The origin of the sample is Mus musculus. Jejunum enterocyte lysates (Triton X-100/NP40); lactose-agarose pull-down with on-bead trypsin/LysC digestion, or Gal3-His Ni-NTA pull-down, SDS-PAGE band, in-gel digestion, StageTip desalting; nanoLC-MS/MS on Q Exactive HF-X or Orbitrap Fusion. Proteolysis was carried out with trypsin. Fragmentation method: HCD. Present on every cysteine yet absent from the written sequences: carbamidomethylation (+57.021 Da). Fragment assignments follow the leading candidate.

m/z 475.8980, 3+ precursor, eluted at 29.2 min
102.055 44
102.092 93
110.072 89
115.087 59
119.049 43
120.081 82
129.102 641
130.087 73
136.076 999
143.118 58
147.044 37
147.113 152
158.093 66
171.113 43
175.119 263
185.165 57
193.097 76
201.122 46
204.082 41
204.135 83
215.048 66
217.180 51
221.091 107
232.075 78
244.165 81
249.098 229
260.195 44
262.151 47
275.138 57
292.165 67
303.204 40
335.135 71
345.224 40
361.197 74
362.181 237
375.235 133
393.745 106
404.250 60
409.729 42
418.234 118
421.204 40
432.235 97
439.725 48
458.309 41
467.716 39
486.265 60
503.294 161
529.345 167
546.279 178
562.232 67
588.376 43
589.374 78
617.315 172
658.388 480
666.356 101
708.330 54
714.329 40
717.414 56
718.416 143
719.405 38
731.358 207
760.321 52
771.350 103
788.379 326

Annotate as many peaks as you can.
136.076 is Imm-Y | 175.119 is y1 | 503.294 is y4 | 375.235 is y3 | 666.356 is y5 | 562.232 is b4 | 158.093 is y1-17 | 486.265 is y4-17 | 262.151 is y2 | 102.055 is a1

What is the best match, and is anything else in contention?
ERM(+15.99)EPTYQLSR (firm, 99%)

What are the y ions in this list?
y1, y2, y3, y4 and y5.

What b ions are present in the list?
b4.

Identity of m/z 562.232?
m/z: 562.232 | Ion: b4 | Description: the first 4 residues (ERME), charge 1+